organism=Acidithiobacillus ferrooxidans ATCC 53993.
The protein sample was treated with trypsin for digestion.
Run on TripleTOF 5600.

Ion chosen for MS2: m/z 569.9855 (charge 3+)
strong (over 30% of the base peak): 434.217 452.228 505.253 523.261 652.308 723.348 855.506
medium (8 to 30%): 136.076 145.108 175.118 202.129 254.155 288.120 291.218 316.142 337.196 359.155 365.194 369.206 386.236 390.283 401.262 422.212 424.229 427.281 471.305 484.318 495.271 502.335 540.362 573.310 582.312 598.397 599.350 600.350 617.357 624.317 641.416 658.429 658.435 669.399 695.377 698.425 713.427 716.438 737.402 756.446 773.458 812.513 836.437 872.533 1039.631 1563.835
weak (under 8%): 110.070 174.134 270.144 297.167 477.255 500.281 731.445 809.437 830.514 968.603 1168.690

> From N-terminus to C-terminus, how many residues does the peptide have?
It contains 14 residues.

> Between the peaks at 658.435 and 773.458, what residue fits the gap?
Peak-to-peak difference 115.023; matches aspartate (D), residue mass 115.027.

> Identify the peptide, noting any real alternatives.
* [+144.1021]-GYSAEAIVDTILRR (confidence 99%)

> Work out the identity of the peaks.
mz,ion
652.31,b5
723.35,b6
523.26,b4
452.23,b3
434.22,b3-H2O
505.25,b4-H2O
855.51,y7-NH3
756.45,y6-NH3
175.12,y1
427.28,y3-NH3
641.42,y5-NH3
365.19,b2
495.27,a4
836.44,b7
136.08,immonium Y
337.20,a2
658.44,y5
773.46,y6
202.13,b1
424.23,a3
872.53,y7
540.36,y4-NH3
1039.63,y9-NH3
359.16,int SAEA
288.12,int SAE
145.11,cleaved tag
174.13,a1
968.60,y8-NH3
1168.69,y10-NH3